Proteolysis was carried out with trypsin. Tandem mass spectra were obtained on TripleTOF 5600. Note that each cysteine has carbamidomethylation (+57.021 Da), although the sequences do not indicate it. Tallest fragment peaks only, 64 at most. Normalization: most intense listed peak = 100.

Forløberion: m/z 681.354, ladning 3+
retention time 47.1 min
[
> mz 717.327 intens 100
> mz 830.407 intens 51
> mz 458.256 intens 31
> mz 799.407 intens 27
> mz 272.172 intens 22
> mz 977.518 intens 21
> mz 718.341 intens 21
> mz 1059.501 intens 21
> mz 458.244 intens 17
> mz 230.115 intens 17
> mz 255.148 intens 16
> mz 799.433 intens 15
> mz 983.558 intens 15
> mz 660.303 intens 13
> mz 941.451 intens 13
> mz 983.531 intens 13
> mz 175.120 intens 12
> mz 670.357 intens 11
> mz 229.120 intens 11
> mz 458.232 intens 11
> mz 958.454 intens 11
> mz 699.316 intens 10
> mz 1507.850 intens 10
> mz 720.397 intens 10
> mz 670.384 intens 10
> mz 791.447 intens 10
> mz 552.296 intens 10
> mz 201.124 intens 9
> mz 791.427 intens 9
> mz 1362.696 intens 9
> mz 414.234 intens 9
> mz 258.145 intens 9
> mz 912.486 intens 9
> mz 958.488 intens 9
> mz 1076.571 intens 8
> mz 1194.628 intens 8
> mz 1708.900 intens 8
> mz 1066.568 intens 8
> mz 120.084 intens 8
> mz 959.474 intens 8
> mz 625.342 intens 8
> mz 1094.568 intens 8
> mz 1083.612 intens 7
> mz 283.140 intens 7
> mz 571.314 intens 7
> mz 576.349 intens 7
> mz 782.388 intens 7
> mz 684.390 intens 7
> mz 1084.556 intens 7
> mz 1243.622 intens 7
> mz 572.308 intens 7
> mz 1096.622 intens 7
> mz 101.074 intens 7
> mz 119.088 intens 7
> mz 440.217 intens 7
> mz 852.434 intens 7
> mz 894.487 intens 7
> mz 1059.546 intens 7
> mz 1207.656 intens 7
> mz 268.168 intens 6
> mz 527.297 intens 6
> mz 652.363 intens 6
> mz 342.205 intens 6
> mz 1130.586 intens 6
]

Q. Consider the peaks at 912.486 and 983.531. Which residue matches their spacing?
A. The interval measures 71.045 and matches alanine (A), residue mass 71.037.

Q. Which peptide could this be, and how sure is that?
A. TQLDLVEIATQIGSDWPR, probability 0.99

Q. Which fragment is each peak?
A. 175.120 y1, 272.172 y2, 458.256 y3, 660.303 y5, 717.327 y6, 830.407 y7, 958.488 y8, 1059.501 y9, 1243.622 y11, 230.115 b2, 458.232 b4, 571.314 b5, 670.384 b6, 799.407 b7, 912.486 b8, 983.531 b9, 255.148 y2-NH3, 699.316 y6-H2O, 941.451 y8-NH3, 440.217 b4-H2O, 652.363 b6-H2O, 782.388 b7-NH3, 894.487 b8-H2O, 1066.568 b10-H2O, 1194.628 b11-H2O, 258.145 int(IGS), 414.234 int(IATQ)

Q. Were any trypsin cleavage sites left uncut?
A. No.

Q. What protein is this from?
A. ANK_REP_REGION domain-containing protein (TASK_LOCUS5746, A0A158R8M6, Taenia asiatica), residues 1583 to 1600.

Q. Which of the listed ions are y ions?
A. y1, y2, y3, y5, y6, y7, y8, y9 and y11.

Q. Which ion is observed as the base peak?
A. The peak at m/z 717.327 comes from y6, that is, the last 6 residues (GSDWPR), charge 1+.